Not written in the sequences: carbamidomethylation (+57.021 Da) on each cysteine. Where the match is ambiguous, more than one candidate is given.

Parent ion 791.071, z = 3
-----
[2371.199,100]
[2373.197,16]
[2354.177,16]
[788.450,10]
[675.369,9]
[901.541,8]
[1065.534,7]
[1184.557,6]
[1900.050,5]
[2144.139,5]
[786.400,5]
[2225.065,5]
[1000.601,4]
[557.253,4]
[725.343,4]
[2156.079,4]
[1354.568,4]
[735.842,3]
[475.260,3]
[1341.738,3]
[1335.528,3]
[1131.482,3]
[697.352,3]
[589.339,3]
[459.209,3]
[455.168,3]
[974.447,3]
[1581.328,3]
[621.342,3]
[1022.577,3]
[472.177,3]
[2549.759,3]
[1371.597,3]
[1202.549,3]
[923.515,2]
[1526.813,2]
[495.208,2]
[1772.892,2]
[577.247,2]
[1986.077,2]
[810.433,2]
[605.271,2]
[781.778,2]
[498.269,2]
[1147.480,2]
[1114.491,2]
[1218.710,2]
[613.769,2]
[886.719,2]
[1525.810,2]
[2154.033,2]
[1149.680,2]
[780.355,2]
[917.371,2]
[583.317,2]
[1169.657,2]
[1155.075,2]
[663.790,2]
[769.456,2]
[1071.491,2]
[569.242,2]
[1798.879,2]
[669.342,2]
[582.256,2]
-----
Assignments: none made
Top candidate: unassigned
Observed mass: 2370.191 Da

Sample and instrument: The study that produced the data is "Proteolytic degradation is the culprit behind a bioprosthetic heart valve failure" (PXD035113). Sample origin: Homo sapiens. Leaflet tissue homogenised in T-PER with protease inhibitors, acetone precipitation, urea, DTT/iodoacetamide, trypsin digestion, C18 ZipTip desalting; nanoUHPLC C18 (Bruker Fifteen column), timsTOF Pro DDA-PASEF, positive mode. Peptides were produced with trypsin as the protease.